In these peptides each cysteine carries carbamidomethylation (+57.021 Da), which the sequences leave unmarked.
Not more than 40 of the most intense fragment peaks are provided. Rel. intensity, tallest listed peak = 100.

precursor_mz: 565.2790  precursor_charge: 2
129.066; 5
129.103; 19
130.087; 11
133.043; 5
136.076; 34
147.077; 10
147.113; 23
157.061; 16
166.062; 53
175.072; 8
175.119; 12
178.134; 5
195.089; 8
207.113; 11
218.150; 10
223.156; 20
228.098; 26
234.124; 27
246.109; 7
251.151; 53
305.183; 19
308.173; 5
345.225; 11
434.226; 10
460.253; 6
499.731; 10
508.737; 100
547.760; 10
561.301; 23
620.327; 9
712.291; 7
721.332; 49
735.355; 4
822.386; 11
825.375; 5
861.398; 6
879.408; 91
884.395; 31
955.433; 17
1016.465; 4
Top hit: IHGSDSVESAK
Posterior probability: 0.99
Molecular formula: C46H76N14O19
Backbone bonds with an ion: 9 of 10
Protein: Nucleoside diphosphate kinase (100101186, Q1HPI5)
Position in protein: 119-129
Taxon: Bombyx mori
Observed mass: 1128.543 Da
Specificity: one end was not made by the enzyme
Order not shown by the fragments: S6-V7
Fragment assignments: [(129.103, "y1-H2O"), (130.087, "y1-NH3"), (147.113, "y1"), (195.089, "internal HG"), (218.150, "y2"), (223.156, "a2"), (251.151, "b2"), (305.183, "y3"), (308.173, "b3"), (434.226, "y4"), (499.731, "y10-H2O++"), (508.737, "y10++"), (620.327, "y6"), (735.355, "y7"), (822.386, "y8"), (825.375, "b8"), (861.398, "y9-H2O"), (879.408, "y9"), (1016.465, "y10")]

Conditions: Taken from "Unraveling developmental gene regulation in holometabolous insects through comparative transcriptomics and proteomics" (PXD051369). Sample source (organism): Bombyx mori. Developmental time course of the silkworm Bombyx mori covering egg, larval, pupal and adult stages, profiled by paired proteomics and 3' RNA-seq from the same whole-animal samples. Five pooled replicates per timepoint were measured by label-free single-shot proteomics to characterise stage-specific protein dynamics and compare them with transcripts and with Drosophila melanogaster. The sample: material: whole animal; time: pupa, day 3 post-pupation; stage: pupa. enzyme=trypsin. MS instrument: Orbitrap Exploris 480 | fragmentation: HCD.